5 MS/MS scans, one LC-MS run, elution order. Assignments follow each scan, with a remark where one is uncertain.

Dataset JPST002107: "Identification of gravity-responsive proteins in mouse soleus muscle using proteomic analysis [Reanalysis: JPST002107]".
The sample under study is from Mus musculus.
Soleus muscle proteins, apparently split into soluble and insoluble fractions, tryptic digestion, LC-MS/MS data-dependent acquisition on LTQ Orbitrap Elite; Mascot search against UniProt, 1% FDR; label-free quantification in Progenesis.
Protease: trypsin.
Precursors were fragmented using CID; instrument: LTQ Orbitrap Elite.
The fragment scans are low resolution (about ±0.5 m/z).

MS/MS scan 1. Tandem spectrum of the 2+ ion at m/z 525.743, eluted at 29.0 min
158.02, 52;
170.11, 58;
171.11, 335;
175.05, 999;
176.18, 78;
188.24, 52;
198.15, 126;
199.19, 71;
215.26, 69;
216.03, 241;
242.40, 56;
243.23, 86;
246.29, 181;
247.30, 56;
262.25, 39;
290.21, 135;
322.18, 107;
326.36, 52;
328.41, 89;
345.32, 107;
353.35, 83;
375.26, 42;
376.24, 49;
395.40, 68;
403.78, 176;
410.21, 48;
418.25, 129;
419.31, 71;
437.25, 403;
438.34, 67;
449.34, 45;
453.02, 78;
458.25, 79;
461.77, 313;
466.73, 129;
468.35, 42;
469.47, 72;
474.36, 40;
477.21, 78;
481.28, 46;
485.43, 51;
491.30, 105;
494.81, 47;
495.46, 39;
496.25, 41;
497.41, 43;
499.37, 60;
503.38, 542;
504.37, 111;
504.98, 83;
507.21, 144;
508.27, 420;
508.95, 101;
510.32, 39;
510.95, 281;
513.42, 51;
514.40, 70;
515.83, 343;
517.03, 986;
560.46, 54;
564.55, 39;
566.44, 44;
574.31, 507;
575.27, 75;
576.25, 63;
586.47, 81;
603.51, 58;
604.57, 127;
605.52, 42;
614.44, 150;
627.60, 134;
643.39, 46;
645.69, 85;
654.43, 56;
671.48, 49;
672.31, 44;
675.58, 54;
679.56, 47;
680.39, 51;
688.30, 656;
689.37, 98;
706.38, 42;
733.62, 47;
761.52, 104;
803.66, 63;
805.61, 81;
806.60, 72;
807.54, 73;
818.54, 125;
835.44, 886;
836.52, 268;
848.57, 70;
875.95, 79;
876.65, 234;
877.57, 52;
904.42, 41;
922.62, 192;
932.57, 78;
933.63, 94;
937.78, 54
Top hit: [Carbamidomethyl]-ASFNHFDR
Conf.: 85%
Peak annotations: y1 = 175.05, a2 = 188.24, b2-H2O = 198.15, b2 = 216.03, y2 = 290.21, y6 2+ = 418.25, y3 = 437.25, y3 13C = 438.34, y7 2+ = 461.77, b4 = 477.21, prec-H2O 2+ = 517.03, y4 = 574.31, y4 13C = 575.27, b5 = 614.44, y5 = 688.30, y5 13C = 689.37, b6 = 761.52, y6 = 835.44, y6 13C = 836.52, y7-H2O = 904.42, y7 = 922.62

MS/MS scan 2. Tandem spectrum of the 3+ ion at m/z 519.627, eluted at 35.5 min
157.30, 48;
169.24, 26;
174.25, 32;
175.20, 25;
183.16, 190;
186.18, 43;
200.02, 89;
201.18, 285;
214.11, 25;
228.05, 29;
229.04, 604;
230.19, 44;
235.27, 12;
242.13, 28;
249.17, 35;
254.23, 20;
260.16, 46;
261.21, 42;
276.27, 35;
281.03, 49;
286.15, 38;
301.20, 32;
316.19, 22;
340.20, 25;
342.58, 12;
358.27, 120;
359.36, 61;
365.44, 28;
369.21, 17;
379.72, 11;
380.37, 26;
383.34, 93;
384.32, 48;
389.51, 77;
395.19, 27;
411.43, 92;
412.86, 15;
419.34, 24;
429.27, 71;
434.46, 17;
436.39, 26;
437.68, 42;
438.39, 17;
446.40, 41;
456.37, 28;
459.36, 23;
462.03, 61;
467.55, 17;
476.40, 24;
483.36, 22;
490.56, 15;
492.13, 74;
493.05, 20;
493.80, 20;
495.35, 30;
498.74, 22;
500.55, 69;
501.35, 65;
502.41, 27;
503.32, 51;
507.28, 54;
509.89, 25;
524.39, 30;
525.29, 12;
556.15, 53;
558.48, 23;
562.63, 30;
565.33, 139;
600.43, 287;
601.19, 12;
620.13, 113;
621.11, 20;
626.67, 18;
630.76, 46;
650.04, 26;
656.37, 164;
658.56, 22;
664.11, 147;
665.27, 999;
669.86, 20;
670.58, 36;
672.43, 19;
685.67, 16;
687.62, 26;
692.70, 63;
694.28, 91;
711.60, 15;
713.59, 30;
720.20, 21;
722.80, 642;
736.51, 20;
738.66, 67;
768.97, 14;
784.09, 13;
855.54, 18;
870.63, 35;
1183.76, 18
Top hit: LDEAEQLALKGGK[Carbamidomethyl]K
Conf.: 30%
Close rivals: LDEAEQIALKGGK[Carbamidomethyl]K, 30%; LDEAEQLALK[Carbamidomethyl]GGKK, 10%
Peak annotations (top candidate): a2 = 201.18, b2 = 229.04, b3-H2O = 340.20, b3 = 358.27, b4-H2O = 411.43, y4 = 446.40, y9 2+ = 500.55, y10 2+ = 565.33, y11 2+ = 600.43, y12-H2O 2+ or y12-NH3 2+ = 656.37, y12 2+ = 665.27, y6 = 687.62, y13 2+ = 722.80, b8 = 870.63

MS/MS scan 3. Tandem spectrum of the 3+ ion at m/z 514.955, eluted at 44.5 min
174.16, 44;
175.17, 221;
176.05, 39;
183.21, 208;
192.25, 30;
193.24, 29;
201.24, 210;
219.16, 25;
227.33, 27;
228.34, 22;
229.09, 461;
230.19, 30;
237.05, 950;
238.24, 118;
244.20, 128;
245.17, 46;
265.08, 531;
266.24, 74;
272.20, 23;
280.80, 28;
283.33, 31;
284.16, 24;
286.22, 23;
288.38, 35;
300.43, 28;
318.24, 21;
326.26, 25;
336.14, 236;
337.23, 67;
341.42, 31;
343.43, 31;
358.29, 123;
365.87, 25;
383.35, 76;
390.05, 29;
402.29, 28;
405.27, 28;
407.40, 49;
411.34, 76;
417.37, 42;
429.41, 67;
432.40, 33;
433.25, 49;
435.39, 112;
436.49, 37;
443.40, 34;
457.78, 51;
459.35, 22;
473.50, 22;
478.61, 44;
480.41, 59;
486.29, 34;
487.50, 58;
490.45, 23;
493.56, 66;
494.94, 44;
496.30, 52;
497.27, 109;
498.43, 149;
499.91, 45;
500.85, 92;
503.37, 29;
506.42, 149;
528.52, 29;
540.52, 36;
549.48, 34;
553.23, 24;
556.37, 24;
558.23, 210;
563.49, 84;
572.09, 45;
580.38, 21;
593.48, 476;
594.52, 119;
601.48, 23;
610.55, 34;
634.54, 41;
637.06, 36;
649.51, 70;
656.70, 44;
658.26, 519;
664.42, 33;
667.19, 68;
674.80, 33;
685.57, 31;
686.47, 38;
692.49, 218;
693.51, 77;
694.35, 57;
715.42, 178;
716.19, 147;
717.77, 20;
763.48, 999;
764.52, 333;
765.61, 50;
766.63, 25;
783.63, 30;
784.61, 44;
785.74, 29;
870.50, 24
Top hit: no confident match

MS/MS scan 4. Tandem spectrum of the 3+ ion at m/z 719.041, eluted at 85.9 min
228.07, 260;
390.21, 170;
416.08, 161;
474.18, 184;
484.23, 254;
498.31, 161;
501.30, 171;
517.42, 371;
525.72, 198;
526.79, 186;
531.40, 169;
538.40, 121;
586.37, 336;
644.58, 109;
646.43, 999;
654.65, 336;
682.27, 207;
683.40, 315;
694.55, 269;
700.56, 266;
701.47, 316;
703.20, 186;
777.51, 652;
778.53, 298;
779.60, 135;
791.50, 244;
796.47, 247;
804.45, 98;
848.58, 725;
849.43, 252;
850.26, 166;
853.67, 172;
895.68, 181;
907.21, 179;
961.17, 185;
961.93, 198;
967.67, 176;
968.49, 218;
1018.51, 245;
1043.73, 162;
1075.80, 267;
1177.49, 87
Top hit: LNKDDPIGNINLAMEIAE[Carbamidomethyl]K
Conf.: 45%
Close rivals: LNKDDPIGNINLAME[Carbamidomethyl]IAEK, 15%; LNKDDPIGNINLAMEIAEK[Carbamidomethyl], 10%
Too few site-determining ions to place the modification firmly.
Peak annotations (top candidate): b2 = 228.07, b9 2+ = 484.23, y4 = 517.42, y9 2+ = 538.40, b5 = 586.37, y5 = 646.43, b12 2+ = 654.65, b6 = 683.40, y6 = 777.51, b7 = 796.47, y7 = 848.58, y7 13C = 849.43, b8 = 853.67, b9 = 967.67

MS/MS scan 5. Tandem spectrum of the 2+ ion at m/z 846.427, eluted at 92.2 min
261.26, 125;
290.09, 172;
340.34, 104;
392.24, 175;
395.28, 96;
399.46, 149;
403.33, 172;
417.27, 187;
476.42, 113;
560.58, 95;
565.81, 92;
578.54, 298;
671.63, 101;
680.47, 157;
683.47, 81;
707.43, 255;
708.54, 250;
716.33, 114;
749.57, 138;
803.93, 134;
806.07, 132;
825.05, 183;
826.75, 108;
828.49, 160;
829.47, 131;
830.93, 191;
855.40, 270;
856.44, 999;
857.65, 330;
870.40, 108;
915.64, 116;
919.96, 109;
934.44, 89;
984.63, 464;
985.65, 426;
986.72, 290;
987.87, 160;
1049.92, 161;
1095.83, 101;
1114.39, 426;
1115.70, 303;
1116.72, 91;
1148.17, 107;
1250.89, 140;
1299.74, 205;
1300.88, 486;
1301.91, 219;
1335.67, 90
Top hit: LFMWEEPEVQ[Deamidated]AALK
Conf.: 30%
Peak annotations: b2 = 261.26, b3 = 392.24, b4 = 578.54, b5 = 707.43, y8 = 856.44, b7-H2O = 915.64, y9 = 985.65, y9 13C = 986.72, y10 = 1114.39, y11 = 1300.88, y11 13C = 1301.91